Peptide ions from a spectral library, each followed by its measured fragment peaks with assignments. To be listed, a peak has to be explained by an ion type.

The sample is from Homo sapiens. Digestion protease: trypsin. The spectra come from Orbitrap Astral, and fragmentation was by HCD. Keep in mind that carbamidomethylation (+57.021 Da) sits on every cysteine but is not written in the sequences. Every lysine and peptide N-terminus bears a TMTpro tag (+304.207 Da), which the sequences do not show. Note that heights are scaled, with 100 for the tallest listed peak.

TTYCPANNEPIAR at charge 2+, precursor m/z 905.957
112.087 (9) = immonium R-NH3; 158.092 (12) = y1-NH3; 175.118 (53) = y1; 229.128 (7) = y2-NH3; 246.158 (8) = y2; 282.182 (7) = internal-PIA;
283.139 (5) = internal-PAN; 305.215 (11) = whole tag; 378.265 (5) = a1; 397.181 (6) = internal-PANN; 406.260 (26) = b1; 439.266 (41) = y4-NH3;
456.293 (100) = y4; 489.301 (6) = b2-H2O; 507.309 (31) = b2; 526.225 (12) = internal-PANNE; 567.322 (8) = y5-H2O; 585.334 (22) = y5;
642.388 (10) = a3; 652.357 (8) = b3-H2O; 670.371 (6) = b3; 682.351 (14) = y6-NH3; 699.378 (19) = y6; 802.406 (14) = a4;
813.416 (6) = y7; 830.403 (51) = b4; 896.948 (8) = precursor-H2O 2+; 964.487 (7) = y9-NH3; 981.507 (32) = y9; 1112.534 (6) = b7;
1124.529 (7) = y10-NH3; 1141.542 (15) = y10; 1226.584 (6) = b8; 1304.611 (26) = y11; 1405.660 (30) = y12
Conf.: high, 99%